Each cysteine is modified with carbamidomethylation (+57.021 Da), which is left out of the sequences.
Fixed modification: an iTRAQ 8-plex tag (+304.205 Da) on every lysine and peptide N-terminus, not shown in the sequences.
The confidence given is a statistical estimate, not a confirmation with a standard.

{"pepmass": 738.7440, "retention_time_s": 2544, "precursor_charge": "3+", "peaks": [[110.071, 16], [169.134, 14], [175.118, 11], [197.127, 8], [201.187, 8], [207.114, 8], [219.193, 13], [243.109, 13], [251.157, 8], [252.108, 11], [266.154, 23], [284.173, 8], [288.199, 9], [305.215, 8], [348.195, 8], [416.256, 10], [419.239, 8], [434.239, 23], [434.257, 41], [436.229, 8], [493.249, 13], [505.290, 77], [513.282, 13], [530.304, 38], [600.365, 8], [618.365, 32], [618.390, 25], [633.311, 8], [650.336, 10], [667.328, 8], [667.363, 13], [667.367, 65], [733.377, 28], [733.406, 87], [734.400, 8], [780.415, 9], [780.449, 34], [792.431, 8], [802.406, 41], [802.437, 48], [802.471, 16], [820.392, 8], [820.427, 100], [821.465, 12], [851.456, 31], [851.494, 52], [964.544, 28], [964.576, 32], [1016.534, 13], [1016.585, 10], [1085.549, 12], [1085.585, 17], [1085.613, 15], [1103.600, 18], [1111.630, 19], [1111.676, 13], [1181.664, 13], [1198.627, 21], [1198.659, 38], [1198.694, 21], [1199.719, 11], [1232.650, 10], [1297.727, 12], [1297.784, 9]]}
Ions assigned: 175.12 = y1 | 288.20 = y2 | 416.26 = y3 | 530.30 = y4 | 667.36 = y5 | 780.45 = y6 | 851.49 = y7 | 964.58 = y8 | 1111.63 = y9 | 1198.66 = y10 | 1297.73 = y11 | 434.26 = b1 | 505.29 = b2 | 618.37 = b3 | 733.41 = b4 | 820.43 = b5 | 1103.60 = b8 | 513.28 = y4-NH3 | 650.34 = y5-NH3 | 1181.66 = y10-NH3 | 600.37 = b3-H2O | 802.44 = b5-H2O | 1085.59 = b8-H2O | 1232.65 = b9-H2O | 169.13 = int PV-CO | 197.13 = int PV | 243.11 = int NQ | 252.11 = int HN | 436.23 = int ALHN | 493.25 = int LHNQ | 110.07 = H immonium
Candidate peptides:
1. EAIDSPVSFLALHNQIR, 99%
Bonds covered: 16 of 16
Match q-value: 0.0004
Order not fixed by the main ion series: none

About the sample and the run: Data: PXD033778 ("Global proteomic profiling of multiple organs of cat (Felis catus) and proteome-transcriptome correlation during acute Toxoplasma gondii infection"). The sample is from Felis catus. Recorded for this sample: time: 7 days post-infection. The peptides result from digestion with trypsin. Mass spectrometer used: TripleTOF 5600.